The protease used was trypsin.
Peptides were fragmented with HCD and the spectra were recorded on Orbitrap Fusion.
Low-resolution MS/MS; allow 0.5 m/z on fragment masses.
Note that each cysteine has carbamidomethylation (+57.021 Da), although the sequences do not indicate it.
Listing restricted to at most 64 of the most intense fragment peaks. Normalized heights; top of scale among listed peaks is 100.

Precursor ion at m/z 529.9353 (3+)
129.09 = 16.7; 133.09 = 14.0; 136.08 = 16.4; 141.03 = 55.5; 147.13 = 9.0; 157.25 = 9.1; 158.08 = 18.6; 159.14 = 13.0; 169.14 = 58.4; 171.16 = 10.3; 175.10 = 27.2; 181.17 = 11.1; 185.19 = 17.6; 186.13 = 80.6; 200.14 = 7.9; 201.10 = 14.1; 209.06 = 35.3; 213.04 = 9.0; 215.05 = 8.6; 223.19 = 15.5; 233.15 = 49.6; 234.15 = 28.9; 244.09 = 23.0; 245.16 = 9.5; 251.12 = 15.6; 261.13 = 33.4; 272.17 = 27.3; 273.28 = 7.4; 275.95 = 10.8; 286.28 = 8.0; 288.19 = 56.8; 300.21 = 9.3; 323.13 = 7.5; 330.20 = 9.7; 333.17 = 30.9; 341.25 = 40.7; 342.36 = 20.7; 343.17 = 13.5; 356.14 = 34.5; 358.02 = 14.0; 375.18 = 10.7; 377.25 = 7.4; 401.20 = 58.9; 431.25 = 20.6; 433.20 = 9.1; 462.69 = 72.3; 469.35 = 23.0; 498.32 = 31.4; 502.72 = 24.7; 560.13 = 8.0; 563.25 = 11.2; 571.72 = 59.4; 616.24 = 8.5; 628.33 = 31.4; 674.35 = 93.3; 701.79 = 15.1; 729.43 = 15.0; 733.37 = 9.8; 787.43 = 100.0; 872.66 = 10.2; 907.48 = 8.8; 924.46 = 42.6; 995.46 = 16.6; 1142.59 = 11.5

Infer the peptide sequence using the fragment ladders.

From precursor m/z 529.9353 and charge 3+, the neutral mass comes to 1586.784 Da.

With water plus a proton (19.018) as the starting point, the y ladder from the C-terminus reads:
y1 175.10: +156.08 = R
y3 431.25: +256.15 = a gap consistent with K/Q + K/Q
y4 560.13: +128.88 = E
y5 674.35: +114.22 = N
y6 787.43: +113.08 = L/I
y7 924.46: +137.03 = H
y8 995.46: +71.00 = A
y9 1142.59: +147.13 = F
Delta (MH+ - last y): 445.20 = a gap of unknown composition

For the b series, read from the N-terminus and start from a proton (1.007):
b2 186.13: +185.12 = a mass that would fit A + N, or G + K/Q
b3 333.17: +147.04 = F

The complement of y 1142.59 lies 113.04 from b 333.17: L/I

So far the sequence reads <185.12>FLFAHLNE<256.15>R, with masses in place of the unread parts. Mass does not tell L from I, so L stands for either.

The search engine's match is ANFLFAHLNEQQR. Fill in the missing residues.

- AN: calculated 185.080, observed 185.12
- QQ: calculated 256.117, observed 256.15
Whole peptide: calculated 1586.795 Da, measured 1586.784.

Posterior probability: 0.99
Identified fragments:
m/z 787.43: y6
m/z 674.35: y5
m/z 186.13: b2
m/z 462.69: y7^2+
m/z 571.72: y9^2+
m/z 401.20: b7^2+
m/z 924.46: y7
m/z 628.33: y10^2+
m/z 498.32: y8^2+
m/z 333.17: b3
m/z 175.10: y1
m/z 431.25: y3
m/z 158.08: a2 or y1-17
m/z 995.46: y8
m/z 701.79: y11^2+
m/z 1142.59: y9
m/z 907.48: y7-17
m/z 560.13: y4
m/z 286.28: y2-17